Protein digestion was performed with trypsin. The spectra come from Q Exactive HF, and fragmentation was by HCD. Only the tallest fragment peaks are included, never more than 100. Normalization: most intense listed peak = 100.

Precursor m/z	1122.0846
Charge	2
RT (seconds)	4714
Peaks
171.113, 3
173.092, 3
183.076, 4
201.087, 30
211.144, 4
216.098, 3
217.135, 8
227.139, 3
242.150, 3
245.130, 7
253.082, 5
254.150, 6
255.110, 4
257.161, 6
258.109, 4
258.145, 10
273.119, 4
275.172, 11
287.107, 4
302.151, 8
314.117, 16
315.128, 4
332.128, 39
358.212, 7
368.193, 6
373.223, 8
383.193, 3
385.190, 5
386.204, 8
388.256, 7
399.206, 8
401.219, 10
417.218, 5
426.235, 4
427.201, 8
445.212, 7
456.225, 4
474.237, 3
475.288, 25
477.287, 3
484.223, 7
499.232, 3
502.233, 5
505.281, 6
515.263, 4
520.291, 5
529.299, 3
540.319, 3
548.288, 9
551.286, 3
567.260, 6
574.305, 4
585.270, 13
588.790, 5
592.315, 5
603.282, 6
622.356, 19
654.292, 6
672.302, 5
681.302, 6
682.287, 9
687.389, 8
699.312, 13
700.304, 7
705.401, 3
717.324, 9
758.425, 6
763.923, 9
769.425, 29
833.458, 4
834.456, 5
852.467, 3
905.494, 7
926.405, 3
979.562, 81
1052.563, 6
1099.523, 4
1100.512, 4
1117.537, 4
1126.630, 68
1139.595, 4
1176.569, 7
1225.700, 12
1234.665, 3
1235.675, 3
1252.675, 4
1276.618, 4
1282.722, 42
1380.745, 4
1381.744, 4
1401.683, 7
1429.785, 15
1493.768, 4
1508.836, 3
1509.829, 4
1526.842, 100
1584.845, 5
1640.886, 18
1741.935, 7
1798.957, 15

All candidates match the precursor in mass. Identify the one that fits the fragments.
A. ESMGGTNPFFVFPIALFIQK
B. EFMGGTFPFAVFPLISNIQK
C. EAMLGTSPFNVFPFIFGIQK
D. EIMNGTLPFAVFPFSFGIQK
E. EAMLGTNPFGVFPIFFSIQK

EAMLGTNPFGVFPIFFSIQK, listed as E. For the b and y ions, the match counts are 2 for A, 2 for B, 10 for C, 2 for D and 22 for E.

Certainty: almost certain, 99%
Matched peaks: 275.172 y(2), 388.256 y(3), 475.288 y(4), 622.356 y(5), 769.425 y(6), 979.562 y(8), 1126.630 y(9), 1225.700 y(10), 1282.722 y(11), 1429.785 y(12), 1526.842 y(13), 763.923 y(13)^2, 1640.886 y(14), 1741.935 y(15), 1798.957 y(16), 201.087 b(2), 332.128 b(3), 445.212 b(4), 502.233 b(5), 603.282 b(6), 717.324 b(7), 1117.537 b(11), 257.161 y(2)-H2O, 258.145 y(2)-NH3, 1508.836 y(13)-H2O, 1509.829 y(13)-NH3, 183.076 b(2)-H2O, 314.117 b(3)-H2O, 427.201 b(4)-H2O, 484.223 b(5)-H2O, 585.270 b(6)-H2O, 699.312 b(7)-H2O, 700.304 b(7)-NH3, 1099.523 b(11)-H2O, 1100.512 b(11)-NH3, 173.092 a(2), 417.218 a(4), 474.237 a(5), 171.113 int. LG, 211.144 int. PI, 216.098 int. TN, 217.135 int. ML-CO, 242.150 int. IQ, 245.130 int. ML, 255.110 int. GTN-H2O, 273.119 int. GTN, 302.151 int. MLG, 358.212 int. FPI, 386.204 int. LGTN, 401.219 int. PFGV, 505.281 int. FPIF, 548.288 int. PFGVF, 592.315 int. PIFFS, 705.401 int. PIFFSI